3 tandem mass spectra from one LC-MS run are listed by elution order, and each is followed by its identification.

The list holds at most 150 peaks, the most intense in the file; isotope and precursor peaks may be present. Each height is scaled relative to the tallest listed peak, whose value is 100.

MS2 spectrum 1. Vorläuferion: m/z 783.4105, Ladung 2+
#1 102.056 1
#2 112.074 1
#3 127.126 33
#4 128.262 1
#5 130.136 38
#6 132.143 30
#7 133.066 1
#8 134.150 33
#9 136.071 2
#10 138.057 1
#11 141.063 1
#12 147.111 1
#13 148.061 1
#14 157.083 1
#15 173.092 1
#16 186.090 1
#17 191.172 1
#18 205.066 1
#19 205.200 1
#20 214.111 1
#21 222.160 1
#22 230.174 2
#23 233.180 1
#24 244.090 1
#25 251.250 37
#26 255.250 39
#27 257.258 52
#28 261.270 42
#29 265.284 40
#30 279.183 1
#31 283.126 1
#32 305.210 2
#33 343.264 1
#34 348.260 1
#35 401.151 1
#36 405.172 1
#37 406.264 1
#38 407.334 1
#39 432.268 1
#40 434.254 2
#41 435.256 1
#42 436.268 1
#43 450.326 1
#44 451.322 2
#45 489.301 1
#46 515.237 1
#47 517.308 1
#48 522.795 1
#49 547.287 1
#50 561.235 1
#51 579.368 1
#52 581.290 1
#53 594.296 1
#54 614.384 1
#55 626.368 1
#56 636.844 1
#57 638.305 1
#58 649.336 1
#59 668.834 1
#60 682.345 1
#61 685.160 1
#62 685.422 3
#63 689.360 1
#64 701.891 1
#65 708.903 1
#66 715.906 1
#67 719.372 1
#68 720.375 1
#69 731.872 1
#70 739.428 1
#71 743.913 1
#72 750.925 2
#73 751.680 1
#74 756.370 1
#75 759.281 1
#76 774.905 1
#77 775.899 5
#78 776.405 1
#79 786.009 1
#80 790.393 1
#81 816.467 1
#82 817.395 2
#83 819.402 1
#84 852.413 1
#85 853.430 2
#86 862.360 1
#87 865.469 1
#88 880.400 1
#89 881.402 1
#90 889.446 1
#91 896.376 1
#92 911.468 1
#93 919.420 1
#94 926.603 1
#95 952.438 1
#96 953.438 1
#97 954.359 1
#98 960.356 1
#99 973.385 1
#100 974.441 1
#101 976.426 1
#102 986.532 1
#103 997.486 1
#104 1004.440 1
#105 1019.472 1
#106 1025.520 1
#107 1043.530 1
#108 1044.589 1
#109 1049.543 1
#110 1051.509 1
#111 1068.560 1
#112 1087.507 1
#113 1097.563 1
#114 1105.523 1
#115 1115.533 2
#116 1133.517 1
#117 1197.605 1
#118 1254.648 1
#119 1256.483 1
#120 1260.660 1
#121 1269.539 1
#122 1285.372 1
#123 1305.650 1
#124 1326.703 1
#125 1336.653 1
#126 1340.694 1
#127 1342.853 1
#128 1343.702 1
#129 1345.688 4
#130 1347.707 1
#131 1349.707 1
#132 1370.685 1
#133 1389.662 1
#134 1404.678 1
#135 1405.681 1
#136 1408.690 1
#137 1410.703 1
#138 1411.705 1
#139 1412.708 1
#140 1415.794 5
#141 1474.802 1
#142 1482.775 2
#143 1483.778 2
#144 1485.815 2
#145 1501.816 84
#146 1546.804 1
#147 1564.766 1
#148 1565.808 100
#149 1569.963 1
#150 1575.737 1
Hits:
#1 [TMTpro]-EM[Oxidation]GNEAYK[TMTpro] (90%)
Ions assigned: 102.06 (immonium E), 127.13 (tag reporter), 130.14 (tag reporter), 132.14 (tag reporter), 134.15 (tag reporter), 406.26 (a(1)+), 434.25 (b(1)+), 435.26 (b(1)+ 13C), 451.32 (y(1)+), 581.29 (b(2)+), 614.38 (y(2)+), 638.31 (b(3)+), 685.42 (y(3)+), 774.91 (prec-NH3++), 881.40 (b(5)+), 911.47 (y(5)-NH3+), 952.44 (b(6)+), 1068.56 (y(7)-CH4SO+), 1115.53 (y(7)-NH3+), 1565.81 (prec+)

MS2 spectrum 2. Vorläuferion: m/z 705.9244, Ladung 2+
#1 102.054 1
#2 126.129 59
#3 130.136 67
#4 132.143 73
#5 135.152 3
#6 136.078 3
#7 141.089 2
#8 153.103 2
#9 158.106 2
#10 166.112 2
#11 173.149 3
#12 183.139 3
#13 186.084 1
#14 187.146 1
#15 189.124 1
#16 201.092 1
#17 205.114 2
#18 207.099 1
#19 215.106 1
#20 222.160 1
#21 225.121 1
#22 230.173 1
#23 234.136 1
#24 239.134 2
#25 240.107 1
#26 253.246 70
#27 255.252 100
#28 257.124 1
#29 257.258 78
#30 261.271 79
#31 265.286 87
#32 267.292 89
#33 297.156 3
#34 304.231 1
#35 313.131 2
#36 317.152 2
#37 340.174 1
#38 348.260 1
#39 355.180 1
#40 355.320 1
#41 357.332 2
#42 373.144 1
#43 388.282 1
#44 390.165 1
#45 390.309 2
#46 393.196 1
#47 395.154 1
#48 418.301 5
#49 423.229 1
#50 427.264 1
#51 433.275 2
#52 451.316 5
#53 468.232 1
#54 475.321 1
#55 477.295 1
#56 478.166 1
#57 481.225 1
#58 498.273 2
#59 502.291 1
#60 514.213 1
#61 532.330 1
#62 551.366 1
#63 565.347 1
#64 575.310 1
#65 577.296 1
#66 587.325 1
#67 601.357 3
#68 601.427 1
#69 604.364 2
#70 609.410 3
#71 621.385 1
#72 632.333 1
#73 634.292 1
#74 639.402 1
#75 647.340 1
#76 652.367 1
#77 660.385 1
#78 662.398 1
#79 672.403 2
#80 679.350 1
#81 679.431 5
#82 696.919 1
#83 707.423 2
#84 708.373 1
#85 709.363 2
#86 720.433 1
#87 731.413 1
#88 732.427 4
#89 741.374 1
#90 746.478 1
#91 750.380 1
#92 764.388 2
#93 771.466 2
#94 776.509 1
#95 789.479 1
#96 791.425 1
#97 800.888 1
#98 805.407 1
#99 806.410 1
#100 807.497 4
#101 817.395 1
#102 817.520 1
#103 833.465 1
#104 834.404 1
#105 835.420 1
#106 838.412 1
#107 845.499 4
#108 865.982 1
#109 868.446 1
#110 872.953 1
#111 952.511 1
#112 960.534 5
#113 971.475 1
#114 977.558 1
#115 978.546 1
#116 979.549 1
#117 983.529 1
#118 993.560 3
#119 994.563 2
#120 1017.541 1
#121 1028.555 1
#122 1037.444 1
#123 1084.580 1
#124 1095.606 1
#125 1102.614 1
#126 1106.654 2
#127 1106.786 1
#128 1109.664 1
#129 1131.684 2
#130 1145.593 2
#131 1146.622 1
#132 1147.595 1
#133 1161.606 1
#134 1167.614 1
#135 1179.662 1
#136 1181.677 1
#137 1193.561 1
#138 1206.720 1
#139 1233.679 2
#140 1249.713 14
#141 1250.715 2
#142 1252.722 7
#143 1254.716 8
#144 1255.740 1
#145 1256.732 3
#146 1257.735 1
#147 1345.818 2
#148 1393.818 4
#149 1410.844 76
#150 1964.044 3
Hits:
#1 [TMTpro]-LGEQLDK[TMTpro] (90%)
Ions assigned: 102.05 (immonium E), 126.13 (tag reporter), 130.14 (tag reporter), 132.14 (tag reporter), 135.15 (tag reporter), 390.31 (a(1)+), 418.30 (b(1)+), 451.32 (y(1)+), 475.32 (b(2)+), 604.36 (b(3)+), 662.40 (y(3)-NH3+), 679.43 (y(3)+), 696.92 (prec-H2O++), 732.43 (b(4)+), 789.48 (y(4)-H2O+), 807.50 (y(4)+), 845.50 (b(5)+), 960.53 (b(6)+), 993.56 (y(6)+), 994.56 (y(6)+ 13C), 1410.84 (prec+)

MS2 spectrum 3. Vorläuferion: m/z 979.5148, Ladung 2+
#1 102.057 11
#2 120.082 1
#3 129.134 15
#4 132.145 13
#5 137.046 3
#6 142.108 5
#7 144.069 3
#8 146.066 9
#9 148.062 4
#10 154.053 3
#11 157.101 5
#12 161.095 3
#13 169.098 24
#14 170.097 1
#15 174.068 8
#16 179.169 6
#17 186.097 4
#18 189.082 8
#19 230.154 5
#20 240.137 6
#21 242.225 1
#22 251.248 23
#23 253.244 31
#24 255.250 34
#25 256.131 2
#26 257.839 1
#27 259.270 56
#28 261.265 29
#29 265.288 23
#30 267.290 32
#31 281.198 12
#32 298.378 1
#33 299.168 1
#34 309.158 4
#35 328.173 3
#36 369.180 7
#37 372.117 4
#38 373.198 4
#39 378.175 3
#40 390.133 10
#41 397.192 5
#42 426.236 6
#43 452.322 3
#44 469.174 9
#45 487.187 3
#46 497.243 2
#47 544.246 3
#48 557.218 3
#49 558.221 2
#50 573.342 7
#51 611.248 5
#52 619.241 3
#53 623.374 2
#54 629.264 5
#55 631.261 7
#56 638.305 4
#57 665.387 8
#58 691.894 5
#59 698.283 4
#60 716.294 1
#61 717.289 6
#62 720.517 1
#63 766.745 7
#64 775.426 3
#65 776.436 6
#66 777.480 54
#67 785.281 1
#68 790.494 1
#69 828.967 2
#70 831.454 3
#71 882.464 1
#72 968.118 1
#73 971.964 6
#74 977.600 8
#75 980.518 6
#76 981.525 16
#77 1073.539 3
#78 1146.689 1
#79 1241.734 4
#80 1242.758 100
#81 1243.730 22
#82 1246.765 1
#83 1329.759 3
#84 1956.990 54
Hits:
#1 [Acetyl]-MESPAASPPASLPQTK[TMTpro] (90%)
Ions assigned: 129.13 (tag reporter), 132.15 (tag reporter), 146.07 (a(1)+), 240.14 (internal-PAA), 256.13 (internal-SPA), 372.12 (b(3)-H2O+), 390.13 (b(3)+), 426.24 (internal-SLPQ), 469.17 (b(4)-H2O+), 487.19 (b(4)+), 573.34 (y(8)++), 611.25 (b(6)-H2O+), 629.26 (b(6)+), 665.39 (y(10)++), 691.89 (y(11)-H2O++), 698.28 (b(7)-H2O+), 716.29 (b(7)+), 776.44 (y(13)-NH3++), 777.48 (y(4)+), 977.60 (y(6)+), 1242.76 (y(9)+), 1329.76 (y(10)+)

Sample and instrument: Taxon: Cricetulus griseus. The sample: run type: fraction series; strain: CHO-K1 GS; material: cells; extract: tryptic peptides, high pH reversed-phase fraction; fraction: fraction 2. Proteins were subjected to digestion with trypsin. Spectra from timsTOF Pro.